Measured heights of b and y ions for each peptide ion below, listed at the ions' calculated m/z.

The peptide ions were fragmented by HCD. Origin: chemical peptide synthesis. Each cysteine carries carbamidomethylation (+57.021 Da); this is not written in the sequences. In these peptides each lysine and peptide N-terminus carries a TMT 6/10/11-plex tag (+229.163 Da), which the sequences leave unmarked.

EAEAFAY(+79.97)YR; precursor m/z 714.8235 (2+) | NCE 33
pic 175.119 intensité 100 "y1"
pic 338.182 intensité 15 "y2"
pic 359.213 intensité 77 "b1"
pic 430.250 intensité 20 "b2"
pic 559.292 intensité 57 "b3"
pic 581.212 intensité 9 "y3"
pic 630.330 intensité 47 "b4"
pic 652.249 intensité 12 "y4"
pic 777.398 intensité 59 "b5"
pic 799.317 intensité 16 "y5"
pic 848.435 intensité 56 "b6"
pic 870.355 intensité 30 "y6"
pic 999.397 intensité 10 "y7"
pic 1070.434 intensité 55 "y8"
pic 1091.465 intensité 36 "b7"
pic 1254.528 intensité 27 "b8"

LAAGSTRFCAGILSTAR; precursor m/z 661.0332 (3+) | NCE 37
pic 175.119 intensité 100 "y1"
pic 343.254 intensité 50 "b1"
pic 414.291 intensité 38 "b2"
pic 434.236 intensité 25 "y4"
pic 443.769 intensité 25 "b7²⁺"
pic 485.328 intensité 25 "b3"
pic 542.350 intensité 25 "b4"
pic 547.320 intensité 25 "y5"
pic 629.382 intensité 25 "b5"
pic 717.425 intensité 50 "y7"
pic 717.890 intensité 62 "b12²⁺"
pic 774.432 intensité 38 "b13²⁺"
pic 784.404 intensité 12 "y15²⁺"
pic 788.462 intensité 38 "y8"
pic 817.948 intensité 25 "b14²⁺"
pic 819.923 intensité 62 "y16²⁺"
pic 868.472 intensité 12 "b15²⁺"
pic 903.990 intensité 25 "b16²⁺"
pic 948.493 intensité 25 "y9"
pic 1095.562 intensité 25 "y10"

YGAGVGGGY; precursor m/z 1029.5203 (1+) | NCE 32
pic 182.081 intensité 3 "y1"
pic 239.103 intensité 4 "y2"
pic 296.124 intensité 2 "y3"
pic 353.146 intensité 6 "y4"
pic 393.234 intensité 53 "b1"
pic 450.255 intensité 44 "b2"
pic 452.214 intensité 2 "y5"
pic 509.235 intensité 3 "y6"
pic 521.292 intensité 54 "b3"
pic 578.314 intensité 100 "b4"
pic 580.273 intensité 1 "y7"
pic 637.294 intensité 4 "y8"
pic 677.382 intensité 50 "b5"
pic 734.403 intensité 25 "b6"
pic 791.425 intensité 16 "b7"
pic 848.446 intensité 12 "b8"

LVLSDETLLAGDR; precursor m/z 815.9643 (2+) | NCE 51
pic 175.119 intensité 71 "y1"
pic 290.146 intensité 5 "y2"
pic 343.254 intensité 100 "b1"
pic 347.167 intensité 6 "y3"
pic 418.204 intensité 11 "y4"
pic 442.323 intensité 53 "b2"
pic 531.289 intensité 6 "y5"
pic 555.407 intensité 20 "b3"
pic 642.439 intensité 8 "b4"
pic 644.373 intensité 3 "y6"
pic 745.420 intensité 7 "y7"
pic 757.466 intensité 35 "b5"
pic 874.463 intensité 6 "y8"
pic 886.508 intensité 12 "b6"
pic 987.556 intensité 3 "b7"

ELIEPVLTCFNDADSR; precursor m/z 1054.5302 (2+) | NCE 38
pic 175.119 intensité 10 "y1"
pic 262.151 intensité 100 "y2"
pic 359.213 intensité 72 "b1"
pic 377.178 intensité 1 "y3"
pic 448.215 intensité 31 "y4"
pic 472.297 intensité 79 "b2"
pic 563.242 intensité 3 "y5"
pic 585.381 intensité 41 "b3"
pic 677.285 intensité 3 "y6"
pic 714.424 intensité 55 "b4"
pic 811.476 intensité 7 "b5"
pic 824.353 intensité 5 "y7"
pic 910.545 intensité 14 "b6"
pic 984.384 intensité 4 "y8"
pic 1023.629 intensité 7 "b7"
pic 1085.432 intensité 6 "y9"
pic 1124.676 intensité 2 "b8"
pic 1198.516 intensité 6 "y10"
pic 1297.584 intensité 2 "y11"
pic 1394.637 intensité 33 "y12"
pic 1523.679 intensité 9 "y13"
pic 1636.764 intensité 4 "y14"
pic 1749.848 intensité 4 "y15"

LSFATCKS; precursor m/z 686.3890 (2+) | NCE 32
pic 343.254 intensité 91 "b1"
pic 430.286 intensité 52 "b2"
pic 463.308 intensité 19 "y2"
pic 577.355 intensité 34 "b3"
pic 623.338 intensité 31 "y3"
pic 633.868 intensité 62 "b7²⁺"
pic 648.392 intensité 38 "b4"
pic 724.386 intensité 45 "y4"
pic 749.440 intensité 22 "b5"
pic 795.423 intensité 48 "y5"
pic 909.470 intensité 11 "b6"
pic 942.492 intensité 35 "y6"
pic 1029.524 intensité 100 "y7"

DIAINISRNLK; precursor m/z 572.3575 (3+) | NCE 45
pic 345.197 intensité 98 "b1"
pic 376.276 intensité 86 "y1"
pic 380.256 intensité 3 "y4²⁺"
pic 423.772 intensité 5 "y5²⁺"
pic 458.281 intensité 51 "b2"
pic 480.314 intensité 3 "y6²⁺"
pic 489.360 intensité 30 "y2"
pic 529.318 intensité 100 "b3"
pic 537.335 intensité 5 "y7²⁺"
pic 556.835 intensité 9 "b8²⁺"
pic 593.877 intensité 6 "y8²⁺"
pic 603.403 intensité 29 "y3"
pic 613.856 intensité 5 "b9²⁺"
pic 629.396 intensité 13 "y9²⁺"
pic 642.402 intensité 43 "b4"
pic 685.938 intensité 23 "y10²⁺"
pic 756.445 intensité 52 "b5"
pic 846.536 intensité 4 "y5"
pic 869.529 intensité 6 "b6"
pic 956.561 intensité 4 "b7"
pic 1073.663 intensité 5 "y7"
pic 1186.747 intensité 3 "y8"

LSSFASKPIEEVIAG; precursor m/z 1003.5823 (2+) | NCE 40
pic 147.076 intensité 3 "y2"
pic 260.160 intensité 2 "y3"
pic 343.254 intensité 52 "b1"
pic 430.286 intensité 33 "b2"
pic 517.318 intensité 32 "b3"
pic 590.361 intensité 84 "b7²⁺"
pic 638.887 intensité 10 "b8²⁺"
pic 664.387 intensité 34 "b4"
pic 695.429 intensité 29 "b9²⁺"
pic 735.424 intensité 38 "b5"
pic 759.950 intensité 73 "b10²⁺"
pic 822.456 intensité 23 "b6"
pic 824.472 intensité 100 "b11²⁺"
pic 874.006 intensité 17 "b12²⁺"
pic 930.548 intensité 2 "b13²⁺"
pic 1179.714 intensité 6 "b7"
pic 1489.846 intensité 2 "y12"

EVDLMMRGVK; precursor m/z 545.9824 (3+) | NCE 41
pic 344.737 intensité 3 "y4²⁺"
pic 359.213 intensité 25 "b1"
pic 376.276 intensité 35 "y1"
pic 410.257 intensité 3 "y5²⁺"
pic 458.281 intensité 11 "b2"
pic 475.344 intensité 8 "y2"
pic 475.777 intensité 3 "y6²⁺"
pic 532.320 intensité 25 "y7²⁺"
pic 532.366 intensité 23 "y3"
pic 552.791 intensité 4 "b7²⁺"
pic 573.308 intensité 100 "b3"
pic 581.302 intensité 3 "b8²⁺"
pic 589.833 intensité 3 "y8²⁺"
pic 630.836 intensité 1 "b9²⁺"
pic 639.367 intensité 11 "y9²⁺"
pic 686.392 intensité 41 "b4"
pic 817.433 intensité 20 "b5"
pic 948.473 intensité 4 "b6"
pic 1104.574 intensité 1 "b7"
pic 1178.659 intensité 1 "y8"